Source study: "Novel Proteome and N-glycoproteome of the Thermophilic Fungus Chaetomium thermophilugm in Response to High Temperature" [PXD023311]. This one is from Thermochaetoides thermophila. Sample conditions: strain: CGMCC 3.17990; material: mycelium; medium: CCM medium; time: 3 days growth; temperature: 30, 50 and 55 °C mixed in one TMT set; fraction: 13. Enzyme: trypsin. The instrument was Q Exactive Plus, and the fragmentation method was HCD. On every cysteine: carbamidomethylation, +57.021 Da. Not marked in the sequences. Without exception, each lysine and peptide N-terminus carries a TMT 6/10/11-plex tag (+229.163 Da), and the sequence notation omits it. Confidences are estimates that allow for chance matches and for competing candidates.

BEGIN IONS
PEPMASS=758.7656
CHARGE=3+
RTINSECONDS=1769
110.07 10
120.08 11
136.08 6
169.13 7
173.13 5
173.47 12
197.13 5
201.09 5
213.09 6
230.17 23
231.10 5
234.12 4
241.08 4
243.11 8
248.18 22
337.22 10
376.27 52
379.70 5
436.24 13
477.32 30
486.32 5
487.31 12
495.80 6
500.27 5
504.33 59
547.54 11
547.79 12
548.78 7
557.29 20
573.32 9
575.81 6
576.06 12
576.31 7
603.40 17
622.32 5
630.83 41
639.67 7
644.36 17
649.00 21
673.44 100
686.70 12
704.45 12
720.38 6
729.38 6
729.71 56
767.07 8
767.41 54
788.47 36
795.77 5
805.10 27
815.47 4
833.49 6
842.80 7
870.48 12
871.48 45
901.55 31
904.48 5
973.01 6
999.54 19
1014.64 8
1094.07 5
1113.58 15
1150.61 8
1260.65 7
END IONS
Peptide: QNTANIQNFIIDPVTK, probability 0.99
Mods: only the fixed ones
Chemical formula: C96[13C]8H170N24[15N]2O30
Monoisotopic mass: 2273.2785 Da
Precursor mass error: -1.6 ppm
Explained intensity: 40%
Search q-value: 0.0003
Species: Chaetomium thermophilum
Order not fixed by the main ion series: Q1-T3, N5-I6, P13-V14
Ion assignments: 120.08: imm. F, 230.17: tag ion, 337.22: y4^2, 376.27: y1, 477.32: y2, 573.32: b3, 644.36: b4, 673.44: y4, 788.47: y5, 871.48: b6, 901.55: y6, 999.54: b7, 1014.64: y7, 1113.58: b8, 1260.65: b9